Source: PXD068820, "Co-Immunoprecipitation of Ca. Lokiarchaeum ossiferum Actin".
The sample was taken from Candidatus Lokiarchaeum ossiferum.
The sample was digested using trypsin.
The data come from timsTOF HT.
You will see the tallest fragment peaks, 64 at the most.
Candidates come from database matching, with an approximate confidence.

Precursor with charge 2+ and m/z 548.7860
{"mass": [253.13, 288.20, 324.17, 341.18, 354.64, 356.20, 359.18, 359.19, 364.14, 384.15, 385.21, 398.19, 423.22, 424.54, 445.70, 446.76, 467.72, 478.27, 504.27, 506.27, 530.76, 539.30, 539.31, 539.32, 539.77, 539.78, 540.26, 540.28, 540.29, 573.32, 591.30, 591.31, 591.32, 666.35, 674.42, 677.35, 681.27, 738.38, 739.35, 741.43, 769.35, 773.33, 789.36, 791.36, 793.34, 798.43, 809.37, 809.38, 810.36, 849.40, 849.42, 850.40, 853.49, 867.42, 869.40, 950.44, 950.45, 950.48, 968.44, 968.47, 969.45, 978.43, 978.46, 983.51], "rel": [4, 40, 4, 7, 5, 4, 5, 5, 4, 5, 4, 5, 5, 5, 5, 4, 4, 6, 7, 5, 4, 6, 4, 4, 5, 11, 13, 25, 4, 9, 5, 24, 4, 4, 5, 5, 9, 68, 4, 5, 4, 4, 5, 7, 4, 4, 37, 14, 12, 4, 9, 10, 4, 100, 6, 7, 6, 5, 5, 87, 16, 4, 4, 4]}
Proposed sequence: KTEFSTDLR
Confidence: 0.99
PTMs: none; Theoretical neutral mass: 1095.5560 Da; Error: +1.3 ppm; Matched intensity: 62%; Cleavages seen: 6 of 8; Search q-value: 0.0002; Organism: Candidatus Lokiarchaeum
Interpreted peaks: [(288.20, "y2"), (341.18, "b3-18"), (359.19, "b3"), (504.27, "y4"), (539.78, "precursor-18^2"), (540.28, "precursor-17^2"), (591.31, "y5"), (738.38, "y6"), (791.36, "b7-18"), (809.37, "b7"), (849.42, "y7-18"), (850.40, "y7-17"), (867.42, "y7"), (950.45, "y8-18"), (968.47, "y8")]